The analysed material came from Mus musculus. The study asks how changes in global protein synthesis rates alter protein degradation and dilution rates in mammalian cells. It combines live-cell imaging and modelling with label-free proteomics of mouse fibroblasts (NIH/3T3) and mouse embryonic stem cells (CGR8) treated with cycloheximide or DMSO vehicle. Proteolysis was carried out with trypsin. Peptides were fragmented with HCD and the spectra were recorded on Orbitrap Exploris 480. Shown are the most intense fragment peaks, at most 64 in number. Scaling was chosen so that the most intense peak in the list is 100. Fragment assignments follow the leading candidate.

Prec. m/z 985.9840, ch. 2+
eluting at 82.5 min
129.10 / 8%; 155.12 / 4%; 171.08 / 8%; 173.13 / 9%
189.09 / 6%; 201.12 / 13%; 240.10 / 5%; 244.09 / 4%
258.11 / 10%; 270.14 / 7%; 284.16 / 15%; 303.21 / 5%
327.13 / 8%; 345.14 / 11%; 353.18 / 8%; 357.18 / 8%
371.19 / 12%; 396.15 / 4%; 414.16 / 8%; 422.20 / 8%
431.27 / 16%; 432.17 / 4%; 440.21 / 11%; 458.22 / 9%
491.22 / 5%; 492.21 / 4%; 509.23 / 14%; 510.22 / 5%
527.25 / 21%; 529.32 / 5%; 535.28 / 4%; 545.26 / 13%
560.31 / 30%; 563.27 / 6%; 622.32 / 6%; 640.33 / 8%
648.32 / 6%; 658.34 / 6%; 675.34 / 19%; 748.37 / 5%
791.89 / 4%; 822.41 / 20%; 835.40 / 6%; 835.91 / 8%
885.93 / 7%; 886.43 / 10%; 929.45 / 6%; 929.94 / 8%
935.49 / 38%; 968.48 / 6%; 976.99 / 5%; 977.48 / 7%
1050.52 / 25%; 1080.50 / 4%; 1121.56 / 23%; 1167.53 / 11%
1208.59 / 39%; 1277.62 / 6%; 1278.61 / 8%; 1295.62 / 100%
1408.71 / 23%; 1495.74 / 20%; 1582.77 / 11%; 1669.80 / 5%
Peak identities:
303.21	y2+ +RK
431.27	y3+ +Q
560.31	y4+ +E
675.34	y5+ +D
822.41	y6+ +F
935.49	y7+ +L
1050.52	y8+ +D
1121.56	y9+ +A
1208.59	y10+ +S
1295.62	y11+ +S
648.32	y11++
1408.71	y12+ +I
1495.74	y13+ +S
748.37	y13++
1582.77	y14+ +S
791.89	y14++
1669.80	y15+ +S
835.40	y15++
885.93	y16++ +T
929.45	y17++ +S
201.12	b2+ +LS
563.27	b6+
129.10	y1-H2O+
1277.62	y11-H2O+
284.16	b3-H2O+
371.19	b4-H2O+
458.22	b5-H2O+
545.26	b6-H2O+
658.34	b7-H2O+
1278.61	b13-H2O+
173.13	a2+
976.99	parent-H2O++
171.08	internal ST-H2O
189.09	internal ST
240.10	internal EQ-H2O
258.11	internal EQ
835.91	y15++ 13C
886.43	y16++ 13C
929.94	y17++ 13C
977.48	parent-H2O++ 13C
Candidate: LSTSSSISSADLFDEQRK, 0.99
Modified residues: none
Molecular formula: C82H135N23O33
Calculated mass: 1969.9593 Da
Precursor mass error: -2.9 ppm
Cleavages seen: 16 of 17
Protein: ADP-ribosylation factor GTPase-activating protein 3 (Arfgap3, Q9D8S3)
Protein's organism: Mus musculus
Measured neutral mass: 1969.953 Da
Stretches of unproven order: R17-K18